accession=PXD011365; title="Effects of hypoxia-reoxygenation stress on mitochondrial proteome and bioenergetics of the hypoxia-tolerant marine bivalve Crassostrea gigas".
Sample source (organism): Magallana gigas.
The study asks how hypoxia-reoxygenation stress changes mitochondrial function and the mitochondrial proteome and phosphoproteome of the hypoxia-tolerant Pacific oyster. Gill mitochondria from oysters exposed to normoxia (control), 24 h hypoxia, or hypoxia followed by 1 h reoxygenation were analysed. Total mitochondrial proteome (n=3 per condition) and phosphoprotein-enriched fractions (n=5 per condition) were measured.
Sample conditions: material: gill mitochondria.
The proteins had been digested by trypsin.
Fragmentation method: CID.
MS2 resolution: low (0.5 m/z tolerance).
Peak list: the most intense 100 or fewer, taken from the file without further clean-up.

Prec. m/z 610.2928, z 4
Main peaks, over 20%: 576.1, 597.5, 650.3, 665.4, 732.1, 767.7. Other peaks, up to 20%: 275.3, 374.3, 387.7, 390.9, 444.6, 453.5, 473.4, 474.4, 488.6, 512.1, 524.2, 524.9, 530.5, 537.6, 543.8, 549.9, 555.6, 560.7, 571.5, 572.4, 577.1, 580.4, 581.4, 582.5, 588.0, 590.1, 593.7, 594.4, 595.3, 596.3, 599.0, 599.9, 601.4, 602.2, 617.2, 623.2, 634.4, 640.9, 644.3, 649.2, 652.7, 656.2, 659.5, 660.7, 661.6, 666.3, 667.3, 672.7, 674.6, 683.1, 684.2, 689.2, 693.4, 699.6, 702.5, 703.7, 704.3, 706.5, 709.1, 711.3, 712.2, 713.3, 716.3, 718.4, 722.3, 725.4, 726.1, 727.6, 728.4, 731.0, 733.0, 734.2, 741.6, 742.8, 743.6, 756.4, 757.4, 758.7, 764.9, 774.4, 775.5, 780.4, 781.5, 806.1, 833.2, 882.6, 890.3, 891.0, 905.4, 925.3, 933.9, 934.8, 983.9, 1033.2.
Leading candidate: KYGNAFHDDLWDAMDSVVVQK [99%]
Modifications: none
Elemental formula: C109H160N28O34S
Precursor error: +2.0 ppm
Bonds covered: 8 of 20
Order taken from the database: K1-D9, L10-D12, S16-V17, Q20-K21
Labelled peaks:
| m/z | ion |
|---|---|
| 374.3 | y3 |
| 473.4 | y4 |
| 474.4 | y4 isotope |
| 512.1 | b13+++ |
| 524.9 | b9++ |
| 656.2 | b17+++ |
| 659.5 | y6 |
| 665.4 | b11-H2O++ |
| 689.2 | b18+++ |
| 722.3 | b19+++ |
| 732.1 | b12++ |
| 764.9 | b20+++ or y20-H2O+++ |
| 767.7 | b13++ |
| 774.4 | y7 |
| 775.5 | y7 isotope |
| 833.2 | b14++ |
| 983.9 | b17++ |
| 1033.2 | b18++ |